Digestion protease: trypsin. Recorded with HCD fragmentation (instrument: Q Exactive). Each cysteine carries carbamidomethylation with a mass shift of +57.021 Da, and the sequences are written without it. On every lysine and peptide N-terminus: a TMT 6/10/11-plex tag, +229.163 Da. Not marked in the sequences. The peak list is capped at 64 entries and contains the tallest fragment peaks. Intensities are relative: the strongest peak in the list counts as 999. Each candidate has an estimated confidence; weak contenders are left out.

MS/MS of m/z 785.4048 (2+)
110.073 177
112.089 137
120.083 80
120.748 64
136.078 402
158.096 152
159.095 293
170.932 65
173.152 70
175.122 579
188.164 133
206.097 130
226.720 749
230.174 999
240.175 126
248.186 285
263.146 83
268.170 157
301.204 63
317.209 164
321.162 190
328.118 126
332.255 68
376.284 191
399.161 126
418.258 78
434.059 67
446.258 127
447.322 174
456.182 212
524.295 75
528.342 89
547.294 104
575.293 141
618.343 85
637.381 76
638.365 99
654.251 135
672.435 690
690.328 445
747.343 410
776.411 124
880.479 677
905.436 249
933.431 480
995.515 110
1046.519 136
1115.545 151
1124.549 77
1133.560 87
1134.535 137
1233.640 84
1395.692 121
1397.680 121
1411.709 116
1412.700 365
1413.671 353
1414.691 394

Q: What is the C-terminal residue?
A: Residue: arginine (R).

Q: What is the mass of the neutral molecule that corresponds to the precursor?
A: Take the m/z, subtract 1.00728, multiply what remains by 2, and you get 1568.795 Da.

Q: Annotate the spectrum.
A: {"y1": 175.12, "y4": 524.30, "y5": 637.38, "y7": 880.48, "y8": 995.52, "y9": 1124.55, "b1": 317.21, "b2": 446.26, "b3": 575.29, "b4": 690.33, "b5": 747.34, "b6": 933.43, "b7": 1046.52, "b8": 1133.56, "b10": 1395.69, "y1-NH3": 158.10, "y2-NH3": 321.16, "b8-H2O": 1115.55, "a2": 418.26, "a3": 547.29, "a6": 905.44, "prec-H2O++": 776.41, "immonium R-NH3": 112.09, "immonium Y": 136.08, "immonium W": 159.10, "whole tag": 230.17}

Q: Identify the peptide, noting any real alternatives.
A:
1. SEEDGWISVYR [99%]

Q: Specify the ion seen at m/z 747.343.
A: At m/z 747.343: b5, corresponding to the first 5 residues (SEEDG), charge 1+.

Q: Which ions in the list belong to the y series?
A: y1, y4, y5, y7, y8 and y9.

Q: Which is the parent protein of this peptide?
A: DPP6 N-terminal domain-like protein (C24_LOCUS2217, A0A5S9VGT3), residues 279 to 289; it is shared, with other genes numbering 3.